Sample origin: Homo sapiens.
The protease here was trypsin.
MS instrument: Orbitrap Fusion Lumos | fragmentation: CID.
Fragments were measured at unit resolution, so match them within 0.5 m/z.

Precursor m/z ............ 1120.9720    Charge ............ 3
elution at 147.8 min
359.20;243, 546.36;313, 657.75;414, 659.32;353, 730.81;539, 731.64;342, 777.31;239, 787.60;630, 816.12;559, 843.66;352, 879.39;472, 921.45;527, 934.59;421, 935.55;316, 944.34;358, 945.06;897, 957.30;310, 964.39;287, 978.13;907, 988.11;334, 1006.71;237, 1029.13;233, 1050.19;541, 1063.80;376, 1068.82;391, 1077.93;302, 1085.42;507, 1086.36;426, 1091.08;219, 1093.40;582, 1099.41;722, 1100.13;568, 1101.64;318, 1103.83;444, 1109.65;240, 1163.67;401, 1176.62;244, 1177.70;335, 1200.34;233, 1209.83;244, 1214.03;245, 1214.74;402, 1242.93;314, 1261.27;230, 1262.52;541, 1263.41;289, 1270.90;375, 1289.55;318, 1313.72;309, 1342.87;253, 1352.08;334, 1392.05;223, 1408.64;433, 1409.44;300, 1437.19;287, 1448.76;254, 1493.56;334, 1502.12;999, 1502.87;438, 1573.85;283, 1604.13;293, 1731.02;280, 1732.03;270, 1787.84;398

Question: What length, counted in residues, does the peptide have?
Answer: Its length is 28 residues.

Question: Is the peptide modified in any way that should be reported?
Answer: Yes, this peptide has a TMT 6/10/11-plex tag on the N-terminus and a TMT 6/10/11-plex tag on K28.

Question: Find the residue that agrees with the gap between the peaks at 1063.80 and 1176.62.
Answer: Observed 112.82, residue mass 113.08, matched to leucine or isoleucine (L/I).

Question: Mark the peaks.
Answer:
| m/z | ion |
|---|---|
| 359.20 | b1 |
| 546.36 | y3 |
| 659.32 | y4 |
| 777.31 | b5-NH3 |
| 787.60 | b12++ |
| 816.12 | b13++ |
| 921.45 | b15++ |
| 934.59 | y7 |
| 935.55 | y7 isotope |
| 957.30 | b16++ |
| 1006.71 | b7 |
| 1050.19 | b18++ |
| 1063.80 | b8 |
| 1091.08 | b19-NH3++ or b19-H2O++ |
| 1093.40 | y19++ |
| 1099.41 | b19++ |
| 1163.67 | y9 |
| 1176.62 | b9 |
| 1214.03 | b21++ |
| 1242.93 | b22++ |
| 1262.52 | y10 |
| 1263.41 | y10 isotope |
| 1313.72 | b10 |
| 1342.87 | b24-H2O++ |
| 1352.08 | b24++ |
| 1392.05 | y11 |
| 1408.64 | b25++ |
| 1437.19 | b26++ |
| 1448.76 | y12 |
| 1493.56 | b27++ |
| 1502.12 | y27++ |
| 1573.85 | b12 |
| 1731.02 | y15 |
| 1732.03 | y15 isotope |
| 1787.84 | y16 |

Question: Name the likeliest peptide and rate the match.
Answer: (+229.16)-EPPQLVLGLHFLGPNAGEVTQGFALGIK(+229.16)
Probability: 0.99
Alternatives: none in contention

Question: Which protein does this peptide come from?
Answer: Thioredoxin reductase 2, mitochondrial (TXNRD2, Q9NNW7), residues 455 to 482.

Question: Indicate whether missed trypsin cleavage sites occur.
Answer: No, none.

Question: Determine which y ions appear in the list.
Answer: y3, y4, y7, y9, y10, y11, y12, y15, y16, y19 and y27.